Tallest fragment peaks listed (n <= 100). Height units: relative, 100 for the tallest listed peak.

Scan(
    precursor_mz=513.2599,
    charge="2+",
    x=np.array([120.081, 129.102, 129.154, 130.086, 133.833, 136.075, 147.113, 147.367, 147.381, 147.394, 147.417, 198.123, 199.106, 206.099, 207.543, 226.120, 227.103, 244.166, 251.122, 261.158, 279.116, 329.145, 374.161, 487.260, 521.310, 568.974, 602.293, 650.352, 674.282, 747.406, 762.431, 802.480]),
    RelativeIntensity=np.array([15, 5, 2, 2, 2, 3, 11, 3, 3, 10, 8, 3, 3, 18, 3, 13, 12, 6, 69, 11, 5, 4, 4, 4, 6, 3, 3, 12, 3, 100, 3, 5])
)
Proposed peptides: {"MFPEFLNK": 0.99}
Modified residues: none
Molecular formula: C49H72N10O12S
Intensity explained: 72%
Bonds covered: 5 of 7
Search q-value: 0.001
Precursor neutral mass: 1024.505 Da
Order not shown by the fragments: M1-F2, F5-L6
Interpreted peaks:
| m/z | ion |
|---|---|
| 147.113 | y1 |
| 261.158 | y2 |
| 521.310 | y4 |
| 650.352 | y5 |
| 747.406 | y6 |
| 279.116 | b2 |
| 129.102 | y1-H2O |
| 130.086 | y1-NH3 |
| 251.122 | a2 |
| 199.106 | internal-PE-CO |
| 227.103 | internal-PE |
| 487.260 | internal-PEFL |
| 120.081 | Imm-F |

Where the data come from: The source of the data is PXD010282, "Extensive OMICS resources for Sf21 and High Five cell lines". The study covers Spodoptera frugiperda and Trichoplusia ni. The peptides result from digestion with trypsin. The peak lists were processed by MaxQuant, which moves fragments of known charge to their 1+ m/z.